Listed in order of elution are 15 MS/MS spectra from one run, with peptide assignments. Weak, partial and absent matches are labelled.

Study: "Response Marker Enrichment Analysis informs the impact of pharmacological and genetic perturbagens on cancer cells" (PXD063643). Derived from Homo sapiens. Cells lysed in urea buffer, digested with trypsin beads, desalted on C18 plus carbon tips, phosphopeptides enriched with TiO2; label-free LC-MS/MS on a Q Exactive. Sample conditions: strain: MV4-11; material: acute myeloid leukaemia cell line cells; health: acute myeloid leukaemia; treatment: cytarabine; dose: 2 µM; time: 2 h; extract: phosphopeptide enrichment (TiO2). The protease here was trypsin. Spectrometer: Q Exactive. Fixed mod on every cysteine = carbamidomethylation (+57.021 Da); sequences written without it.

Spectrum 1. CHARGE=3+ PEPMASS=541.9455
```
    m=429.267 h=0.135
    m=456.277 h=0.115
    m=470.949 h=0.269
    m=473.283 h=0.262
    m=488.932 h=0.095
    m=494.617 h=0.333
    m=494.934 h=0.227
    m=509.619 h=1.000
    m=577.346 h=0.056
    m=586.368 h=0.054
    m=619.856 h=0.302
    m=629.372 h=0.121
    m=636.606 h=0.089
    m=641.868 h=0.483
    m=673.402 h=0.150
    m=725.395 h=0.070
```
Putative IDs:
  GRIEAVAS[Phospho]SSLQGLR 0.35
  GRIEAVASS[Phospho]SLQGLR 0.20
  anything else 0.45
The site of the modification is ambiguous.
Peak annotations (first sequence): 473.283: y4, 586.368: y5, 673.402: y6

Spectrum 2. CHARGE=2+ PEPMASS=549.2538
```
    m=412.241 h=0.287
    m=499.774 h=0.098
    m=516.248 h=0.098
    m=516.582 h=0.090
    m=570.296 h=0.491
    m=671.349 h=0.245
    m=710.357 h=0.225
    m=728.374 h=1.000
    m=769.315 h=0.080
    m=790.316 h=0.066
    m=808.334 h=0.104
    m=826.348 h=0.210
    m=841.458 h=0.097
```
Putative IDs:
  ASLGTGTAS[Phospho]PR 0.70
  ASLGTGT[Phospho]ASPR 0.20
The site of the modification is ambiguous.
Peak annotations (first sequence): 570.296: b7-18, 671.349: y7-98, 728.374: y8-98, 769.315: y7, 808.334: b9-18, 826.348: b9, 841.458: y9-98

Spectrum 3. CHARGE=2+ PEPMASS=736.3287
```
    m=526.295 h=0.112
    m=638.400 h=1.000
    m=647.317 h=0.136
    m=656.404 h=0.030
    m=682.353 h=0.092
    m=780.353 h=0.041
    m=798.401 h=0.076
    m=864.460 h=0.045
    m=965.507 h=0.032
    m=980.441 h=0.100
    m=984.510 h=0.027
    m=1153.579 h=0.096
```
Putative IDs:
  AMSTTSISS[Phospho]PQPGK 0.40
  AMSTTSIS[Phospho]SPQPGK 0.15
  anything else 0.45
The site of the modification is ambiguous.
Peak annotations (first sequence): 526.295: y5, 682.353: y7-98, 980.441: y9

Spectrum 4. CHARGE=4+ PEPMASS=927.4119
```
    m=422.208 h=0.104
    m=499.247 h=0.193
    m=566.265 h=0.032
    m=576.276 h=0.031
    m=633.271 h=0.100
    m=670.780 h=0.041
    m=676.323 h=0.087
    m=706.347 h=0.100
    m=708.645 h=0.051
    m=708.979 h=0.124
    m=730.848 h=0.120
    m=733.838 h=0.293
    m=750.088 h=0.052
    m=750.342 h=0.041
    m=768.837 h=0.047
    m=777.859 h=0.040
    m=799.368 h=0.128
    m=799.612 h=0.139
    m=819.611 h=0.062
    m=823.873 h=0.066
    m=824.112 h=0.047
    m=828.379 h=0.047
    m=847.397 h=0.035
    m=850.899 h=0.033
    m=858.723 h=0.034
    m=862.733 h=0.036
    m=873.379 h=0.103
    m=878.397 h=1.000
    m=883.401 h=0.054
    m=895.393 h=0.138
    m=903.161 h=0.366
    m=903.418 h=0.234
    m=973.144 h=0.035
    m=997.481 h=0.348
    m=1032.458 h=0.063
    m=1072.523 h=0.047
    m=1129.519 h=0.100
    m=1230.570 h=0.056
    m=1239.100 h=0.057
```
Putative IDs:
  IWDPT[Phospho]PSHTPAGAATPGRGDT[Phospho]PGHATPGHGGATSSAR 0.10
  IWDPT[Phospho]PSHT[Phospho]PAGAATPGRGDTPGHATPGHGGATSSAR 0.05
  IWDPTPSHT[Phospho]PAGAATPGRGDT[Phospho]PGHATPGHGGATSSAR 0.05
  IWDPT[Phospho]PSHTPAGAAT[Phospho]PGRGDTPGHATPGHGGATSSAR 0.05
  anything else 0.75
The site of the modification is ambiguous.
Peak annotations (first sequence): 422.208: y9(2+), 499.247: y11(2+), 576.276: y13-18(2+), 633.271: b11-18(2+), 670.780: b12(2+), 706.347: y8, 708.645: y22(3+), 708.979: y22(3+) 13C, 730.848: y16(2+), 883.401: y10-17, 997.481: y11

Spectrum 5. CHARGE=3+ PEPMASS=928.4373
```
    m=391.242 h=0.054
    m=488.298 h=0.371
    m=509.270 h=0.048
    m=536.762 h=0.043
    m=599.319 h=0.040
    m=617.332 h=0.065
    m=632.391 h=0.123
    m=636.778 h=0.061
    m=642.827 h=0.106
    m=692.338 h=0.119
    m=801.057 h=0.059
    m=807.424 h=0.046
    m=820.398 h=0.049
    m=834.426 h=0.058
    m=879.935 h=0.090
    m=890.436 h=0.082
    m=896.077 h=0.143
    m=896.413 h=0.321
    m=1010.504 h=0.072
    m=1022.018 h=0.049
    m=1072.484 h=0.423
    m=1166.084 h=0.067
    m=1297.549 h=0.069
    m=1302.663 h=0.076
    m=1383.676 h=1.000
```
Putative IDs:
  S[Phospho]PTSPSHLTHFKPLTPDQDEPPFK 0.55
  SPTS[Phospho]PSHLTHFKPLTPDQDEPPFK 0.30
  anything else 0.15
The site of the modification is ambiguous.
Peak annotations (first sequence): 599.319: y5-18, 617.332: y5, 636.778: b11(2+), 692.338: y12(2+), 807.424: b15-98(2+), 890.436: b9-98, 896.413: b16-17(2+), 1072.484: y9, 1166.084: y20(2+), 1302.663: b12-98, 1383.676: y12

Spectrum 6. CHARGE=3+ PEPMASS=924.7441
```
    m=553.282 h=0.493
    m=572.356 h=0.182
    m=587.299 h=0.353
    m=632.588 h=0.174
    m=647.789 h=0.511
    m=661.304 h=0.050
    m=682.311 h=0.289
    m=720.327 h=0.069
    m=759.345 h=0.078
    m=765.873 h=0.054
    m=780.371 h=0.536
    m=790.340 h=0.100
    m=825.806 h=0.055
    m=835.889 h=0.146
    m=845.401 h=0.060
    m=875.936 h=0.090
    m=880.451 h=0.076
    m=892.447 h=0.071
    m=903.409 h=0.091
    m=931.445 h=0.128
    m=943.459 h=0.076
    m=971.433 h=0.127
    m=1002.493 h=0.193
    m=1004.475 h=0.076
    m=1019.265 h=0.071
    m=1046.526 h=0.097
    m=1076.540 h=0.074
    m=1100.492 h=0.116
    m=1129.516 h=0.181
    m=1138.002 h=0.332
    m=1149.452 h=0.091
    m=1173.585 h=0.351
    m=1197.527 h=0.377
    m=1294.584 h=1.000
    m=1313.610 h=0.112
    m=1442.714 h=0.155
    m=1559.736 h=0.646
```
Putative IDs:
  TSVLGGGEDGIEPVS[Phospho]PPEGMTEPGHSR 0.90
Peak annotations: 553.282: y5, 647.789: y12(2+), 682.311: y13-98(2+), 780.371: y15-98(2+), 971.433: y9, 1197.527: y11, 1294.584: y12, 1559.736: y15-98

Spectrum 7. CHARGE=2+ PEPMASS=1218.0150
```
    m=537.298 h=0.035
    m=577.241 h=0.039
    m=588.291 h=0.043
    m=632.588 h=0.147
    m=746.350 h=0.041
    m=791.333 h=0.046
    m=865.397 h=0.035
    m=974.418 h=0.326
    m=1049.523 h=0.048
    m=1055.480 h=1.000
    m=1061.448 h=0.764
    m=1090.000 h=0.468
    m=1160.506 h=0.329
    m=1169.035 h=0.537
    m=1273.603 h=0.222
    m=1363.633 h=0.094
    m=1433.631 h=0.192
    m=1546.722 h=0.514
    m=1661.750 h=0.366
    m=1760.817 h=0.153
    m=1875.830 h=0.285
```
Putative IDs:
  SAS[Phospho]PHDVDLCLVSPCEFEHR 0.95
Peak annotations: 577.241: b6-98, 588.291: y4, 791.333: b8-98, 974.418: y7, 1055.480: y17(2+), 1061.448: y8, 1090.000: y18-98(2+), 1160.506: y9, 1169.035: prec-98(2+), 1273.603: y10, 1363.633: b13-98, 1433.631: y11, 1546.722: y12, 1661.750: y13, 1760.817: y14, 1875.830: y15

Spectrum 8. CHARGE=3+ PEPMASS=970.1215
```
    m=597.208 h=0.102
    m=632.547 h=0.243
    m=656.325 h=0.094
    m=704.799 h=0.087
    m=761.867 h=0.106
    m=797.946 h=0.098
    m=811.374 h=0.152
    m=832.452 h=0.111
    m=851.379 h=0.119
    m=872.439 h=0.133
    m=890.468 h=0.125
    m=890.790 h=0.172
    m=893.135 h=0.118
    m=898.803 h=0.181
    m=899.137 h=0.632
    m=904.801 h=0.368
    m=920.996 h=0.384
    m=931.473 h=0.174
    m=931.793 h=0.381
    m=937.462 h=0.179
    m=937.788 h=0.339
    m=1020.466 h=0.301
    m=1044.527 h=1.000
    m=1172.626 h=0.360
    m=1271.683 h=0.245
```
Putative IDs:
  RTGS[Phospho]DHTNPTS[Phospho]PLLVKPSDLLEENK 0.25
  RT[Phospho]GSDHTNPTS[Phospho]PLLVKPSDLLEENK 0.20
  RTGSDHT[Phospho]NPTS[Phospho]PLLVKPSDLLEENK 0.15
  RTGS[Phospho]DHTNPT[Phospho]SPLLVKPSDLLEENK 0.10
  anything else 0.30
The site of the modification is ambiguous.
Peak annotations (first sequence): 597.208: b5, 797.946: y14(2+), 851.379: b8-98, 872.439: y15-18(2+), 937.462: prec-98(3+), 937.788: prec-98(3+) 13C, 1044.527: y9, 1172.626: y10, 1271.683: y11

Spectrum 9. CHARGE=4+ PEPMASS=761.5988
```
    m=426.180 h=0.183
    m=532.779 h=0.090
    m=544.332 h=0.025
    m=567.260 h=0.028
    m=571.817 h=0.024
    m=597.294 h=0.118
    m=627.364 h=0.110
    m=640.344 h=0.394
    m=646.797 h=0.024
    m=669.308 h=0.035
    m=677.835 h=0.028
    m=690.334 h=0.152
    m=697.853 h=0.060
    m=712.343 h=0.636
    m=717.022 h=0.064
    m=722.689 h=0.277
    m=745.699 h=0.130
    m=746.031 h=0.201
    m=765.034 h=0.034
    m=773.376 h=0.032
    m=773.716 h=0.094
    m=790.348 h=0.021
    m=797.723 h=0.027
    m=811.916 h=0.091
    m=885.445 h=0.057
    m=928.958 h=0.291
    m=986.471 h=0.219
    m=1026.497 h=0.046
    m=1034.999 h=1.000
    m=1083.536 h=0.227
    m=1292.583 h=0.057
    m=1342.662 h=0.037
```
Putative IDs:
  DFYLATS[Phospho]PPDSFLDDHHLTRPHPER 0.50
  DFY[Phospho]LATSPPDSFLDDHHLTRPHPER 0.30
  DFYLAT[Phospho]SPPDSFLDDHHLTRPHPER 0.10
The site of the modification is ambiguous.
Peak annotations (first sequence): 571.817: y9(2+), 640.344: y10(2+), 690.334: y17(3+), 697.853: y11(2+), 722.689: y18(3+), 811.916: y13(2+), 885.445: y14(2+), 928.958: y15(2+), 986.471: y16(2+), 1026.497: y17-17(2+), 1034.999: y17(2+), 1083.536: y18(2+)

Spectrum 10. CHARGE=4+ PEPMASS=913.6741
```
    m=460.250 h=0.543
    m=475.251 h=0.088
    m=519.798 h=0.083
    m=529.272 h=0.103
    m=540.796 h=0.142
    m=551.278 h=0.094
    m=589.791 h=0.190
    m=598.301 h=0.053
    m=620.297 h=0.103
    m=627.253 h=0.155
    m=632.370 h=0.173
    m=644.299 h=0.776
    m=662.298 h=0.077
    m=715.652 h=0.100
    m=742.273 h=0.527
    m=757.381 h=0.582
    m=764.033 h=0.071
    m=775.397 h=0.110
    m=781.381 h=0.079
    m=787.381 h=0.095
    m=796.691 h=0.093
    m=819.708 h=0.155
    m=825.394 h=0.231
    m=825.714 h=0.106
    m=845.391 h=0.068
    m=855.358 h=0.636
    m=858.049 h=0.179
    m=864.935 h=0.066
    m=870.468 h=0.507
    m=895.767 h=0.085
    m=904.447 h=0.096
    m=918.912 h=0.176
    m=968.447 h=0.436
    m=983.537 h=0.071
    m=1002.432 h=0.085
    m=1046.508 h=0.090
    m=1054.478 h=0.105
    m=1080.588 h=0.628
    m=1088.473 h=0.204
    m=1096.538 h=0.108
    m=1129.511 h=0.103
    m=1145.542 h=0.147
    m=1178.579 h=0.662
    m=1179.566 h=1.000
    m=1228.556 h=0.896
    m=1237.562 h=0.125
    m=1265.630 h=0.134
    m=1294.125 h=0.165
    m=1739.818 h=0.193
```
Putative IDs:
  LHHS[Phospho]LSFSGFPSGHHQPPGGLESPLLLDS[Phospho]PTSR 0.25
  LHHSLS[Phospho]FSGFPSGHHQPPGGLESPLLLDS[Phospho]PTSR 0.20
  LHHSLSFSGFPS[Phospho]GHHQPPGGLESPLLLDS[Phospho]PTSR 0.20
  LHHSLSFS[Phospho]GFPSGHHQPPGGLESPLLLDS[Phospho]PTSR 0.20
  anything else 0.15
The site of the modification is ambiguous.
Peak annotations (first sequence): 460.250: y4, 529.272: y5-98, 540.796: y10-98(2+), 551.278: int. PPGGLE, 589.791: y10(2+), 627.253: y5, 644.299: y6-98, 715.652: b20(3+), 742.273: y6, 757.381: y7-98, 855.358: y7, 870.468: y8-98, 918.912: b16(2+), 968.447: y8, 983.537: y9-98, 1080.588: y10-98, 1129.511: b21(2+), 1178.579: y10, 1228.556: b23-18(2+), 1237.562: b23(2+), 1265.630: y11

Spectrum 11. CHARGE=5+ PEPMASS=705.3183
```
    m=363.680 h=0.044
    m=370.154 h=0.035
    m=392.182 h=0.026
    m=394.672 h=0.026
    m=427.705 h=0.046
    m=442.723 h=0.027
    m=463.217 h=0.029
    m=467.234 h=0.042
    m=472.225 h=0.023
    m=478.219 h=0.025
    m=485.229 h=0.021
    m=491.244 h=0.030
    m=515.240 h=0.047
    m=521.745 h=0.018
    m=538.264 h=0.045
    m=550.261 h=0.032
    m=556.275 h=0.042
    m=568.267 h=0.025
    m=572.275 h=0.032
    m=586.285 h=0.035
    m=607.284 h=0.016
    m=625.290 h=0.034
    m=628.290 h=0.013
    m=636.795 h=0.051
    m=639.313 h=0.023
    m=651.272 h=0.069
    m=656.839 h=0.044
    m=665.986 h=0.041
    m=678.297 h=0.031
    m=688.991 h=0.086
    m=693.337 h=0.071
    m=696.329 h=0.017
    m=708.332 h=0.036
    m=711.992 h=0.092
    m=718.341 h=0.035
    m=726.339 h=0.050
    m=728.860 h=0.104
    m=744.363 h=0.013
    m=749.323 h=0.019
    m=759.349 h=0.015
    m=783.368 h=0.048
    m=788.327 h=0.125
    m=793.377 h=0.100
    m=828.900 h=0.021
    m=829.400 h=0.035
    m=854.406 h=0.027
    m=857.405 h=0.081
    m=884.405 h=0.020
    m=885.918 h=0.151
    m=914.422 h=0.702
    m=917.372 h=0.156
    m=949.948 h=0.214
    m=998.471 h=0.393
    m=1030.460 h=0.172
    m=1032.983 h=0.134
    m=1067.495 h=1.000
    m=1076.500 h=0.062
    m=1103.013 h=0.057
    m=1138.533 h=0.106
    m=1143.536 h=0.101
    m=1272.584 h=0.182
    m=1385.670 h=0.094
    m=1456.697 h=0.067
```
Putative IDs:
  STAPSAAASASASAAASS[Phospho]PAGGGAEALELLEHCGVCR 0.90
Peak annotations: 394.672: y6(2+), 491.244: y4, 515.240: b6, 568.267: b7-18, 572.275: y9(2+), 586.285: b7, 628.290: y10-17(2+), 636.795: y10(2+), 639.313: b8-18, 651.272: y5, 665.986: y19(3+), 693.337: y11(2+), 726.339: b9-18, 728.860: y12(2+), 744.363: b9, 788.327: y6, 793.377: y13(2+), 828.900: y14(2+), 829.400: y14(2+) 13C, 857.405: y15(2+), 884.405: b11-18, 885.918: y16(2+), 914.422: y17(2+), 917.372: y7, 949.948: y18(2+), 998.471: y19(2+), 1030.460: y8, 1032.983: y20-98(2+), 1076.500: y21-98(2+), 1143.536: y9, 1272.584: y10, 1385.670: y11, 1456.697: y12

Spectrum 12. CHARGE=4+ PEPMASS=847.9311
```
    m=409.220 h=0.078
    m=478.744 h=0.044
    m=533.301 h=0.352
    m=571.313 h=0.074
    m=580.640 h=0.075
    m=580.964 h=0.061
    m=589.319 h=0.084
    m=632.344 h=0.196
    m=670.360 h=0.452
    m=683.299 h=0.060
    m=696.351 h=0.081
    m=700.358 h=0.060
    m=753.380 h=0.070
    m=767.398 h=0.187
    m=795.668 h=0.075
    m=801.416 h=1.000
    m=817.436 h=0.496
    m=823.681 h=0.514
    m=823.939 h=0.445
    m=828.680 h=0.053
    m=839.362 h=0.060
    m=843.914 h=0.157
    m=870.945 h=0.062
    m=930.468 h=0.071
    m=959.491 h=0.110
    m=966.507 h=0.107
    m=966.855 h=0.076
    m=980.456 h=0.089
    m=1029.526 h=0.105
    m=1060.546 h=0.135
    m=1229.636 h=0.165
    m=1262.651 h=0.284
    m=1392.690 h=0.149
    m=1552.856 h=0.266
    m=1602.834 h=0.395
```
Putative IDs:
  LNS[Phospho]VQSSERPLFLVHPIEGSTTVFHSLASR 0.30
  LNSVQS[Phospho]SERPLFLVHPIEGSTTVFHSLASR 0.15
  LNSVQSS[Phospho]ERPLFLVHPIEGSTTVFHSLASR 0.15
  anything else 0.40
The site of the modification is ambiguous.
Peak annotations (first sequence): 409.220: y7(2+), 533.301: y5, 670.360: y6, 696.351: y13(2+), 801.416: y15(2+), 817.436: y7, 1262.651: y12, 1552.856: b14-98

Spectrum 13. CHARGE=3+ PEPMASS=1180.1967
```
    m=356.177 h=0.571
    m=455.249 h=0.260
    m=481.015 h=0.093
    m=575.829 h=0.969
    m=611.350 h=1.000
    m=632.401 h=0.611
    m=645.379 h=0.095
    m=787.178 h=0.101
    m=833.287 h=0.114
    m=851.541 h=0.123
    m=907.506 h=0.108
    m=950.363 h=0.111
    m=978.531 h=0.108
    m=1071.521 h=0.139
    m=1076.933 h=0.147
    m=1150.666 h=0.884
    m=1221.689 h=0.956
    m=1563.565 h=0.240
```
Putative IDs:
  [Acetyl]-ALEVGDMEDGQLSDSDS[Phospho]DMTVAPSDRPLQLPK 0.20
  [Acetyl]-ALEVGDMEDGQLSDS[Phospho]DSDMTVAPSDRPLQLPK 0.20
  [Acetyl]-ALEVGDMEDGQLS[Phospho]DSDSDMTVAPSDRPLQLPK 0.20
  anything else 0.40
The site of the modification is ambiguous.
Peak annotations (first sequence): 356.177: b3, 455.249: b4, 575.829: y10(2+), 611.350: y11(2+), 851.541: y7, 1150.666: y10, 1221.689: y11

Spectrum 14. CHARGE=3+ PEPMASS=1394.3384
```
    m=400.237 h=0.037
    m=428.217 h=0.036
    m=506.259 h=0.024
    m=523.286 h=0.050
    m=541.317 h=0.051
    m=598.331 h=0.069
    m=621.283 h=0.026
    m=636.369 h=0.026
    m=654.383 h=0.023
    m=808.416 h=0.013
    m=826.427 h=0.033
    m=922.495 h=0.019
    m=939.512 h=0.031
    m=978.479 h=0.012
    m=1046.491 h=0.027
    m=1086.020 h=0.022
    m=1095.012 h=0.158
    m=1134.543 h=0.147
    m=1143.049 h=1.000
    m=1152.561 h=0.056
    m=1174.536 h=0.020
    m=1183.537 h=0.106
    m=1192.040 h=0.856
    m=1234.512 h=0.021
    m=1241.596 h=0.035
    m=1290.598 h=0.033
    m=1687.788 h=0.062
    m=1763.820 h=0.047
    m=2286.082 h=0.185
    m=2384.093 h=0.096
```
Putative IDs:
  EALNIIGDISTSTVSTPVPPPVDDTWLQSASSHS[Phospho]PTPQR 0.45
  EALNIIGDISTSTVSTPVPPPVDDTWLQSASS[Phospho]HSPTPQR 0.20
  EALNIIGDISTSTVSTPVPPPVDDTWLQSAS[Phospho]SHSPTPQR 0.20
  anything else 0.15
The site of the modification is ambiguous.
Peak annotations (first sequence): 400.237: y3, 428.217: b4, 506.259: int. PPPVD, 523.286: b5-18, 598.331: y5, 636.369: b6-18, 654.383: b6, 808.416: b8-18, 826.427: b8, 922.495: b9-17, 939.512: b9, 978.479: y9-98, 1143.049: y21-98(2+), 1183.537: y21-17(2+), 1192.040: y21(2+), 1234.512: y11, 1241.596: y22(2+)

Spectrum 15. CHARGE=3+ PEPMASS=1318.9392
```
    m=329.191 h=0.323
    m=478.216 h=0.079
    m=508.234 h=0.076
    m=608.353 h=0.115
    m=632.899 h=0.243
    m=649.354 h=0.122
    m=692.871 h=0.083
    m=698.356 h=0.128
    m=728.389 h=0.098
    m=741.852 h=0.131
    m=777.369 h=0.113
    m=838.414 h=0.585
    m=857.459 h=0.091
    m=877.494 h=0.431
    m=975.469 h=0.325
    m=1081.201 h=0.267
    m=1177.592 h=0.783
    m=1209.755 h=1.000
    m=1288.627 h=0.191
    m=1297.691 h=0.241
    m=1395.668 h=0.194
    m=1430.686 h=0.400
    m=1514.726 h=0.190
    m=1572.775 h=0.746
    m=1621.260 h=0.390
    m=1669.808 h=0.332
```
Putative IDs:
  [Gln->pyro-Glu]-QIQPS[Phospho]PPWSYDQSYQYLGSIASPSVHPATPIS[Phospho]PGR 0.65
  [Gln->pyro-Glu]-QIQPS[Phospho]PPWSYDQSYQYLGSIASPSVHPAT[Phospho]PISPGR 0.05
  anything else 0.30
The site of the modification is ambiguous.
Peak annotations (first sequence): 329.191: y3, 608.353: y6-98, 649.354: y13-98(2+), 692.871: y14-98(2+), 698.356: y13(2+), 728.389: y15-98(2+), 741.852: y14(2+), 777.369: y15(2+), 877.494: y9-98, 975.469: y9, 1288.627: y24-17(2+), 1297.691: y13-98, 1395.668: y13, 1430.686: y27-98(2+), 1621.260: y29(2+), 1669.808: y30(2+)